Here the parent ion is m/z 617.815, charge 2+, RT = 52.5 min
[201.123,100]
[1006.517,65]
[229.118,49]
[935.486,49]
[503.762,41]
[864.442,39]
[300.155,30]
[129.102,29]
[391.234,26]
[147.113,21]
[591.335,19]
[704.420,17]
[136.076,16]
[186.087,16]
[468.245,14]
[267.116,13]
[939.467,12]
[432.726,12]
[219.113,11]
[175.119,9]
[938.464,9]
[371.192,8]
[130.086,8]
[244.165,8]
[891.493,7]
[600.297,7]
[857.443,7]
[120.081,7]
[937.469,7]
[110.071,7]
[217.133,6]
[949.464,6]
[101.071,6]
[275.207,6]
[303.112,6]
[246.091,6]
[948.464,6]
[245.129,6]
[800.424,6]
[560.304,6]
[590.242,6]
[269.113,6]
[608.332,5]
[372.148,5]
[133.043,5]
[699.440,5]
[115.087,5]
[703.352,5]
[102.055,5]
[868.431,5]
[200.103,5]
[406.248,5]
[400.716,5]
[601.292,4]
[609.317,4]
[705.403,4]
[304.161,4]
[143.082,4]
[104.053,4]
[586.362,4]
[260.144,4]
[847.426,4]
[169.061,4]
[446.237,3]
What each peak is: y1 147.11; y2 275.21; y3 406.25; y7 864.44; y7^2 432.73; y8 935.49; y8^2 468.25; y9 1006.52; y9^2 503.76; y10^2 560.30; b2 229.12; b3 300.16; b4 371.19; y1-H2O 129.10; y1-NH3 130.09; a2 201.12; internal AA-CO 115.09; internal AA 143.08; internal GQ 186.09; internal MK 260.14; internal AAC[+57.0215] 303.11; imm. Q 101.07; imm. M 104.05; imm. C(cam) 133.04
Potential peptides:
1) DIAAC[+57.0215]LGQMKK (prob. 0.99)
Mods: carbamidomethylation on C5 | Chemical formula: C51H91N15O16S2 | Theoretical neutral mass: 1233.6210 Da | Matched intensity: 64% | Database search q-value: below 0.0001 | From protein: Coenzyme A biosynthesis bifunctional protein CoaBC (coaBC, A0A6N2VYR2) | Protein positions: 310-320 | Protein's organism: Bacteroides intestinalis | Observed mass: 1233.615 Da | Residues the ladder does not order: C5-Q8

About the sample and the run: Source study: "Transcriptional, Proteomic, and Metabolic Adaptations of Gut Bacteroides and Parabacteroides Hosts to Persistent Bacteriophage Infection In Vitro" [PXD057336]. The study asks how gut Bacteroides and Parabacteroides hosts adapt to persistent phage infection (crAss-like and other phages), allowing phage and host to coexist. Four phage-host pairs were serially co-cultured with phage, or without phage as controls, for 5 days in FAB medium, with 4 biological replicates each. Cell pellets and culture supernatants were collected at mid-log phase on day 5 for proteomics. Digest: trypsin. Acquired on Orbitrap Exploris 480 with HCD.